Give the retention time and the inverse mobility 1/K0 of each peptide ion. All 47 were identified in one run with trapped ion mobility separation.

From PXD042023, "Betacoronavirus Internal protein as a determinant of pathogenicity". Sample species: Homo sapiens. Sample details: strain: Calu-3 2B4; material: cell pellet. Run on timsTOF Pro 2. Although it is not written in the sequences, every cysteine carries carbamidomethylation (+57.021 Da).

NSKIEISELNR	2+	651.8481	21.7	0.946
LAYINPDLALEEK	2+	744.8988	41.1	1.029
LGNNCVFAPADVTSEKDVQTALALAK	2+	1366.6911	45.1	1.398
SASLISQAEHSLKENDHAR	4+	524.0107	26.2	0.839
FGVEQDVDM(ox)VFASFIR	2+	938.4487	54.5	1.127
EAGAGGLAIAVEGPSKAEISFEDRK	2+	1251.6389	37.6	1.381
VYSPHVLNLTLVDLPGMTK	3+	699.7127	48.0	0.888
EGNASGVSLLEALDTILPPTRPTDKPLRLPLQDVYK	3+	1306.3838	53.1	1.304
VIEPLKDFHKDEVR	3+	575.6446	23.5	0.863
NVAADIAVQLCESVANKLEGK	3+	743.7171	50.5	0.959
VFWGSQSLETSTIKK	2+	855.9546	33.0	1.139
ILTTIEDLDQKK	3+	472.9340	29.4	0.818
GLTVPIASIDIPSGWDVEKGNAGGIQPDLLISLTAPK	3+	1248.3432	55.0	1.186
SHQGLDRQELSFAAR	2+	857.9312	22.6	1.092
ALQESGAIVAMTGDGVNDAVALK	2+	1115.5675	43.5	1.354
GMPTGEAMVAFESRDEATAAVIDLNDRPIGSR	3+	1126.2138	44.3	1.325
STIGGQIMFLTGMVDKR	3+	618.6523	46.3	0.895
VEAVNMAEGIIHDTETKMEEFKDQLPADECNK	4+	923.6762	50.1	1.055
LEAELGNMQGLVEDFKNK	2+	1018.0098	43.3	1.209
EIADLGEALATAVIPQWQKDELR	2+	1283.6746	52.2	1.434
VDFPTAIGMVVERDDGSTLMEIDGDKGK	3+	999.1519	48.1	1.172
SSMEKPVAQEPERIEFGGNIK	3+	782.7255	29.0	0.992
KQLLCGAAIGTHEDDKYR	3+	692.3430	19.8	0.965
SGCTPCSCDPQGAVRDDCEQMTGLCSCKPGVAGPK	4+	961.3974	30.0	1.091
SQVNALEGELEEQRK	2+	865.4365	27.7	1.087
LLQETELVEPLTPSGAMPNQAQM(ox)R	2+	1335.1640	43.1	1.358
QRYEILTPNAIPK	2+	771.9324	32.3	1.067
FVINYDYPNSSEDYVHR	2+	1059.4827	36.8	1.210
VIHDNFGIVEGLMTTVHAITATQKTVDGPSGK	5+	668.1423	50.4	0.908
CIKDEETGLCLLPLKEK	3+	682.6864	36.1	0.969
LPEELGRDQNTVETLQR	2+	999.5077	29.4	1.148
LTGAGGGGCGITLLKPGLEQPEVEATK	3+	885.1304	38.8	1.028
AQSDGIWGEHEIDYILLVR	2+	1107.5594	49.9	1.371
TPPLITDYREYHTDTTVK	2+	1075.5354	30.3	1.262
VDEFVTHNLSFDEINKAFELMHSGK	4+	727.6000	47.6	0.949
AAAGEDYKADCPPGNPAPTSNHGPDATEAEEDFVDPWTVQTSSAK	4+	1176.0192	39.7	1.019
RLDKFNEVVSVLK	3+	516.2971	35.0	0.833
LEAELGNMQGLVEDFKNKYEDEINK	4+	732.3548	47.2	0.937
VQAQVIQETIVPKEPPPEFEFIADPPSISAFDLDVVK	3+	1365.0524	54.5	1.219
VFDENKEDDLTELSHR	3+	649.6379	27.2	0.901
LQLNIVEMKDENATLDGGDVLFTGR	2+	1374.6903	47.2	1.416
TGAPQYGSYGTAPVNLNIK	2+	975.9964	37.7	1.154
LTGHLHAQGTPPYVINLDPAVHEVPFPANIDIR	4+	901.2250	46.1	1.127
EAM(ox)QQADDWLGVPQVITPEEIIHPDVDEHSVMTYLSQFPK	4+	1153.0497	55.2	1.086
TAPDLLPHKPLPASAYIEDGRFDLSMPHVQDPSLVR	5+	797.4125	44.6	1.040
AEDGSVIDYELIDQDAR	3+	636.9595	41.3	0.901
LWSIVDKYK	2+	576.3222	31.9	0.932